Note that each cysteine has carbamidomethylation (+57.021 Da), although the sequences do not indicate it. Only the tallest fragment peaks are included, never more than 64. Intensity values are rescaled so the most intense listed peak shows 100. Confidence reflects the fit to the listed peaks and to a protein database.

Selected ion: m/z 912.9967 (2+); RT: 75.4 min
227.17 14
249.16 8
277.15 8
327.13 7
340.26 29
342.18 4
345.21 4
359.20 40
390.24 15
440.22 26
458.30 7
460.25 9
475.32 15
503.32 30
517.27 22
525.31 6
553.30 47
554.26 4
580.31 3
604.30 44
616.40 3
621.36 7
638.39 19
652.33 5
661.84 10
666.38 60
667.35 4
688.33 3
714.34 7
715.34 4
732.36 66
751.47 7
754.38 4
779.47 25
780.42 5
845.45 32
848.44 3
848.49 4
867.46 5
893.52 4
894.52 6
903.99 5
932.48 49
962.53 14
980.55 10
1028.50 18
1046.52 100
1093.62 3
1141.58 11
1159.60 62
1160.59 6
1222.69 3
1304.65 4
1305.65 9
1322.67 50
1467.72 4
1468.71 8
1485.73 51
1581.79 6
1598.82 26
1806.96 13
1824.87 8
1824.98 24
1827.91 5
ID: LLIYYINSLQSGTPSR 99%
Mods: none; Molecular formula: C83H133N21O25; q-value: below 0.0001; Source protein: Ig-like domain-containing protein (A0A8C2IG26); Order taken from the database: P14-R16
Peak assignments:
- b2, 227.17
- internal-IY-CO, 249.16
- internal-IY, 277.15
- internal-YY, 327.13
- b3, 340.26
- y3-NH3, 342.18
- y3, 359.20
- internal-LIY, 390.24
- internal-IYY, 440.22
- y4, 460.25
- a4, 475.32
- b4, 503.32
- y5, 517.27
- internal-LIYY, 553.30
- internal-YYIN, 554.26
- y11 2+, 580.31
- y6, 604.30
- a5, 638.39
- y12 2+, 661.84
- b5, 666.38
- y7-H2O, 714.34
- y7-NH3, 715.34
- y7, 732.36
- a6, 751.47
- b6, 779.47
- y8, 845.45
- b7, 893.52
- parent-H2O 2+, 903.99
- y9, 932.48
- b8-H2O, 962.53
- b8, 980.55
- y10-H2O, 1028.50
- y10, 1046.52
- b9, 1093.62
- y11-H2O, 1141.58
- y11, 1159.60
- y12-H2O, 1304.65
- y12-NH3, 1305.65
- y12, 1322.67
- y13-H2O, 1467.72
- y13-NH3, 1468.71
- y13, 1485.73
- y14-NH3, 1581.79
- y14, 1598.82
- parent, 1824.98

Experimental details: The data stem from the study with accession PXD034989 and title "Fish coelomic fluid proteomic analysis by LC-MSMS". Digestion protease: trypsin. Instrument used: timsTOF Pro.